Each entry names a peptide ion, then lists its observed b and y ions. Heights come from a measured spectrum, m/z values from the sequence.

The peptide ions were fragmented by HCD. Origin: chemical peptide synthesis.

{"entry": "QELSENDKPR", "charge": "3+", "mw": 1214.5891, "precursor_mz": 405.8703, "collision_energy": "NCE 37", "msms": [[272.172, 100, "y2+"], [400.267, 54, "y3+"], [629.337, 49, "y5+"], [175.119, 49, "y1+"], [423.209, 30, "y7++"], [515.294, 30, "y4+"], [845.411, 25, "y7+"], [315.172, 18, "y5++"], [758.379, 14, "y6+"], [258.150, 8, "y4++"], [379.693, 5, "y6++"]]}

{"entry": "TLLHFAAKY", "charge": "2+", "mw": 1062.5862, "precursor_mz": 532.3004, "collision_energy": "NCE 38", "msms": [[215.139, 100, "b2+"], [182.081, 89, "y1+"], [465.282, 60, "b4+"], [310.176, 56, "y2+"], [683.388, 47, "b6+"], [612.350, 45, "b5+"], [599.319, 41, "y5+"], [736.378, 38, "y6+"], [368.692, 35, "y6++"], [452.250, 26, "y4+"], [754.425, 19, "b7+"], [381.213, 16, "y3+"], [849.462, 15, "y7+"], [425.235, 12, "y7++"], [328.223, 5, "b3+"], [882.520, 2, "b8+"], [481.777, 2, "y8++"]]}

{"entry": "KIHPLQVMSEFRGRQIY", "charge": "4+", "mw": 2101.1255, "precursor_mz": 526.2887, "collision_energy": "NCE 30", "msms": [[693.353, 100, "y11++"], [757.383, 100, "y12++"], [643.819, 96, "y10++"], [578.299, 52, "y9++"], [575.303, 40, "y14+++"], [470.262, 29, "y7++"], [379.245, 29, "b3+"], [182.081, 26, "y1+"], [359.224, 23, "b6++"], [295.195, 13, "b5++"], [862.451, 11, "y14++"], [589.382, 11, "b5+"], [813.925, 9, "y13++"], [717.441, 9, "b6+"], [408.758, 8, "b7++"], [620.989, 6, "y15+++"], [476.298, 4, "b4+"], [534.783, 4, "y8++"], [658.684, 4, "y16+++"], [429.549, 3, "y10+++"], [242.186, 3, "b2+"], [474.278, 3, "b8++"], [816.509, 2, "b7+"], [238.653, 2, "b4++"], [295.165, 2, "y2+"], [462.571, 2, "y11+++"], [636.346, 2, "y5+"], [505.258, 2, "y12+++"], [582.316, 1, "b10++"], [127.087, 1, "b3+++"], [190.126, 1, "b3++"]]}

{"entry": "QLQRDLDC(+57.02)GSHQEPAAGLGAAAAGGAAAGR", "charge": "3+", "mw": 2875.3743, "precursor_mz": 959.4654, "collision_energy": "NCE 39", "msms": [[1309.697, 100, "y17+"], [869.448, 76, "b7+"], [900.465, 75, "y12+"], [1070.570, 50, "y14+"], [1173.532, 43, "b10+"], [655.799, 42, "b11++"], [772.406, 37, "y10+"], [719.828, 36, "b12++"], [701.369, 32, "y9+"], [1141.607, 29, "y15+"], [784.350, 29, "b13++"], [630.332, 26, "y8+"], [1438.740, 23, "y18+"], [641.337, 22, "b5+"], [843.443, 21, "y11+"], [559.295, 20, "y7+"], [175.119, 18, "y1+"], [852.432, 18, "y20++"], [1212.644, 18, "y16+"], [1013.549, 14, "y13+"], [1086.500, 13, "b9+"], [242.150, 8, "b2+"], [868.394, 8, "b15++"], [832.876, 7, "b14++"], [374.215, 7, "y4+"], [502.273, 7, "y6+"], [1029.478, 7, "b8+"], [754.421, 6, "b6+"], [526.310, 6, "b4+"], [370.208, 6, "b3+"], [303.178, 6, "y3+"], [1566.798, 4, "y19+"], [232.140, 4, "y2+"], [932.424, 4, "b17++"], [445.252, 3, "y5+"], [903.913, 3, "b16++"]]}

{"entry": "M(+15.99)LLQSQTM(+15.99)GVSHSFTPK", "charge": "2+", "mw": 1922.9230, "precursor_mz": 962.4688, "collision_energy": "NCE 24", "msms": [[832.409, 100, "y15++"], [244.166, 91, "y2+"], [1422.668, 82, "y13+"], [1680.772, 64, "b15+"], [345.213, 59, "y3+"], [374.211, 52, "b3+"], [803.405, 48, "y7+"], [1550.727, 48, "y14+"], [775.867, 47, "y14++"], [261.127, 43, "b2+"], [579.314, 41, "y5+"], [1579.724, 36, "b14+"], [502.269, 36, "b4+"], [716.373, 33, "y6+"], [1207.578, 30, "y11+"], [959.495, 25, "y9+"]]}

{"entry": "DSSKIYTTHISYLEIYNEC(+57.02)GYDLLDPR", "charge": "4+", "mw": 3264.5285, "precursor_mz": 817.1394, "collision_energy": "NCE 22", "msms": [[272.172, 100, "y2+"], [876.446, 51, "b15++"], [819.904, 40, "b14++"], [387.199, 27, "y3+"], [728.394, 27, "y6+"], [948.479, 22, "y8+"], [957.978, 20, "b16++"], [720.016, 19, "b18+++"], [500.283, 17, "y4+"], [1108.509, 12, "y9+"], [613.367, 12, "y5+"], [554.758, 12, "y9++"], [1079.521, 11, "b18++"], [1014.999, 11, "b17++"], [755.383, 7, "b13++"], [1188.047, 5, "b20++"], [1327.092, 5, "b22++"], [676.301, 5, "y11++"], [175.119, 4, "y1+"], [1237.552, 4, "y10+"], [698.841, 3, "b12++"], [619.280, 3, "y10++"], [885.064, 3, "b22+++"], [677.002, 3, "b17+++"], [1159.536, 2, "b19++"], [638.988, 2, "b16+++"], [573.793, 2, "b10++"], [814.375, 2, "y13++"], [757.833, 2, "y12++"], [1351.595, 2, "y11+"], [617.309, 2, "b11++"], [694.341, 2, "b6+"], [517.251, 1, "b9++"], [584.633, 1, "b15+++"], [531.277, 1, "b5+"]]}

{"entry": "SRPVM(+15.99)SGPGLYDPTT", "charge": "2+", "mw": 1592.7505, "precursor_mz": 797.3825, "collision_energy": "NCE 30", "msms": [[318.166, 100, "y3+"], [1276.599, 90, "b12+"], [1161.572, 32, "b11+"], [998.509, 24, "b10+"], [433.193, 19, "y4+"], [221.113, 14, "y2+"], [244.140, 14, "b2+"], [499.758, 13, "b10++"], [731.350, 13, "b7+"], [885.425, 12, "b9+"], [638.803, 8, "b12++"], [587.297, 7, "b5+"], [440.262, 6, "b4+"], [443.216, 6, "b9++"], [674.329, 4, "b6+"], [687.330, 4, "b13++"], [863.415, 4, "y8+"], [581.290, 4, "b11++"], [737.853, 3, "b14++"], [1350.625, 2, "y13+"], [596.256, 2, "y5+"], [920.436, 2, "y9+"], [120.066, 2, "y1+"], [414.705, 1, "b8++"], [1007.468, 1, "y10+"], [828.403, 1, "b8+"], [709.340, 1, "y6+"], [366.179, 1, "b7++"], [341.193, 1, "b3+"]]}

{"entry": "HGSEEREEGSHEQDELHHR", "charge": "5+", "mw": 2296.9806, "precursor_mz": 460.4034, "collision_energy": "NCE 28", "msms": [[579.563, 100, "b15+++"], [312.178, 61, "y2+"], [536.549, 58, "b14+++"], [281.664, 50, "y4++"], [532.249, 40, "y8++"], [175.119, 36, "y1+"], [549.726, 35, "b10++"], [225.122, 34, "y3++"], [449.237, 31, "y3+"], [411.162, 30, "b4+"], [412.506, 21, "b11+++"], [498.206, 18, "b13+++"], [467.728, 16, "y7++"], [617.258, 16, "b16+++"], [448.873, 16, "y11+++"], [618.255, 15, "b11++"], [455.520, 15, "b12+++"], [346.185, 13, "y5++"], [400.855, 13, "y9+++"], [662.944, 11, "b17+++"], [868.841, 11, "b15++"], [477.699, 11, "b8++"], [156.593, 10, "y2++"], [403.699, 8, "y6++"], [562.321, 8, "y4+"], [925.383, 8, "b16++"], [413.178, 8, "b7++"], [682.777, 7, "b12++"], [540.205, 7, "b5+"], [195.088, 7, "b2+"], [506.210, 6, "b9++"], [804.319, 4, "b14++"], [600.779, 4, "y9++"], [806.390, 4, "y6+"], [348.657, 3, "b6++"], [491.887, 3, "y12+++"]]}

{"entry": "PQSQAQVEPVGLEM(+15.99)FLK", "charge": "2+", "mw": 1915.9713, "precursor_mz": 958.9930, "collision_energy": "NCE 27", "msms": [[1049.570, 100, "y9+"], [868.416, 65, "b8+"], [226.119, 62, "b2+"], [1178.613, 58, "y10+"], [739.373, 55, "b7+"], [512.246, 39, "b5+"], [640.305, 39, "b6+"], [441.209, 37, "b4+"], [853.449, 29, "y7+"], [1277.681, 28, "y11+"], [313.151, 23, "b3+"], [1064.537, 18, "b10+"], [1405.740, 14, "y12+"], [683.343, 13, "y5+"], [1476.777, 13, "y13+"], [554.301, 11, "y4+"], [147.113, 9, "y1+"], [407.265, 8, "y3+"], [1691.867, 7, "y15+"], [260.197, 7, "y2+"], [1234.643, 6, "b12+"], [846.437, 5, "y15++"], [952.517, 5, "y8+"], [910.467, 4, "y16++"], [796.427, 4, "y6+"], [1363.685, 3, "b13+"], [1121.559, 3, "b11+"], [1604.835, 2, "y14+"], [965.469, 1, "b9+"], [738.892, 1, "y13++"]]}

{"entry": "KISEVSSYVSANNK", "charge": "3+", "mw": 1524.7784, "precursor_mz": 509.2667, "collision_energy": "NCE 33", "msms": [[533.268, 100, "y5+"], [632.336, 39, "y6+"], [731.393, 23, "b7+"], [894.457, 20, "b8+"], [446.236, 19, "y4+"], [375.199, 13, "y3+"], [261.156, 10, "y2+"], [458.261, 10, "b4+"], [557.329, 9, "b5+"], [795.400, 8, "y7+"], [147.113, 6, "y1+"], [644.361, 5, "b6+"], [882.432, 3, "y8+"], [131.081, 3, "y2++"], [316.672, 3, "y6++"], [267.138, 3, "y5++"], [993.525, 2, "b9+"], [969.464, 1, "y9+"], [576.301, 1, "b11++"], [329.218, 1, "b3+"], [242.186, 1, "b2+"], [279.168, 1, "b5++"], [398.203, 1, "y7++"], [322.684, 1, "b6++"], [690.344, 1, "b13++"]]}

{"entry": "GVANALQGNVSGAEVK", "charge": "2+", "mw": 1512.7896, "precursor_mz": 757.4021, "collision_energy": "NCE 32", "msms": [[860.447, 100, "y9+"], [988.506, 70, "y10+"], [590.314, 48, "y6+"], [1101.590, 48, "y11+"], [157.097, 40, "b2+"], [413.214, 34, "b5+"], [147.113, 27, "y1+"], [228.134, 23, "b3+"], [503.282, 20, "y5+"], [1172.627, 18, "y12+"], [803.426, 18, "y8+"], [246.181, 17, "y2+"], [689.383, 15, "y7+"], [342.177, 12, "b4+"], [679.357, 10, "y14++"], [375.224, 9, "y3+"], [825.421, 9, "b9+"]]}

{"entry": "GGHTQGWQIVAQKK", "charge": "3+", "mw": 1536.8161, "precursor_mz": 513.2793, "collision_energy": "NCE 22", "msms": [[573.372, 100, "y5+"], [686.456, 80, "y6+"], [426.691, 67, "b8++"], [474.303, 53, "y4+"], [852.375, 46, "b8+"], [643.864, 44, "y11++"], [483.233, 30, "b9++"], [724.316, 25, "b7+"], [362.662, 25, "b7++"], [965.459, 19, "b9+"], [814.515, 18, "y7+"], [343.732, 18, "y6++"], [252.109, 15, "b3+"], [287.190, 12, "y5++"], [407.761, 11, "y7++"], [593.341, 11, "y10++"], [532.767, 11, "b10++"], [529.311, 10, "y9++"], [147.113, 9, "y1+"], [538.237, 8, "b6+"], [696.363, 4, "b13++"], [353.157, 4, "b4+"], [481.215, 4, "b5+"], [275.208, 4, "y2+"], [712.394, 3, "y12++"], [403.266, 3, "y3+"]]}

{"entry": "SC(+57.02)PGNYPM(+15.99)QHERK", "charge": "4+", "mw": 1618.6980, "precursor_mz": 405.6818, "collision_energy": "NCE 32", "msms": [[471.235, 100, "y7++"], [697.374, 29, "y5+"], [569.315, 27, "y4+"], [248.070, 22, "b2+"], [516.187, 19, "b5+"], [303.214, 17, "y2+"], [432.257, 14, "y3+"], [422.708, 11, "y6++"], [844.409, 10, "y6+"], [147.113, 9, "y1+"], [402.144, 8, "b4+"], [314.492, 7, "y7+++"]]}

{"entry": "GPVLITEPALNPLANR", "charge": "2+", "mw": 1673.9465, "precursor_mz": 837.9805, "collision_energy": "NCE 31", "msms": [[965.553, 100, "y9+"], [1195.643, 66, "y11+"], [367.234, 31, "b4+"], [254.150, 29, "b3+"], [1308.727, 27, "y12+"], [1094.595, 22, "y10+"], [480.318, 13, "b5+"], [155.081, 13, "b2+"], [570.336, 12, "y5+"], [710.408, 7, "b7+"], [684.379, 7, "y6+"], [1421.811, 6, "y13+"], [175.119, 6, "y1+"], [483.280, 5, "y9++"], [581.366, 4, "b6+"], [868.500, 3, "y8+"], [797.463, 3, "y7+"], [289.162, 3, "y2+"], [360.199, 2, "y3+"]]}